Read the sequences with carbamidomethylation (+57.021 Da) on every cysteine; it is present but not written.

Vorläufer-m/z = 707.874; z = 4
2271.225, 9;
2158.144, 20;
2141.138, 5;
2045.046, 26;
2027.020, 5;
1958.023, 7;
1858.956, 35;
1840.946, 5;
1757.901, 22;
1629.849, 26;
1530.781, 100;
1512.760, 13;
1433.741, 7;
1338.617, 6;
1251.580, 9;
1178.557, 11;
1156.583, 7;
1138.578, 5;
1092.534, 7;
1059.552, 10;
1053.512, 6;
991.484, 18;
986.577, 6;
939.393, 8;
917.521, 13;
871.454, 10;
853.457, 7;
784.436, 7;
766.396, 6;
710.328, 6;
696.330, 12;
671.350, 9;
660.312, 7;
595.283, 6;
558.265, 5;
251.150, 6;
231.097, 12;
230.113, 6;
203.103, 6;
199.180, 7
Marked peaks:
595.283 y4
696.330 y5
1178.557 y9
1530.781 y12
1629.849 y13
1757.901 y14
1858.956 y15
1958.023 y16
2045.046 y17
2158.144 y18
2271.225 y19
558.265 b5
671.350 b6
784.436 b7
1512.760 y12-H2O
1840.946 y15-H2O
853.457 b8-H2O
230.113 internal-TQ
251.150 internal-HL
Possible peptides:
1. VGYTHLLSVTQVPVRPFTHTQYER | 99%
Formula: C129H198N36O36
Monoisotopic mass: 2827.4769 Da
Cleavages seen: 11 of 23
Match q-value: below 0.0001
Protein's organism: Schistosoma mansoni
Neutral mass: 2827.467 Da
Residues whose order the peaks leave open: V1-H5, P13-R15, P16-H19, Q21-R24

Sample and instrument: Biological source: Schistosoma mansoni. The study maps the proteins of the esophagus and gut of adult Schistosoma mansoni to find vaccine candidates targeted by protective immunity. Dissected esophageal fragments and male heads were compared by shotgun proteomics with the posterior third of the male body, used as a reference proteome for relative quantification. The protease used was trypsin.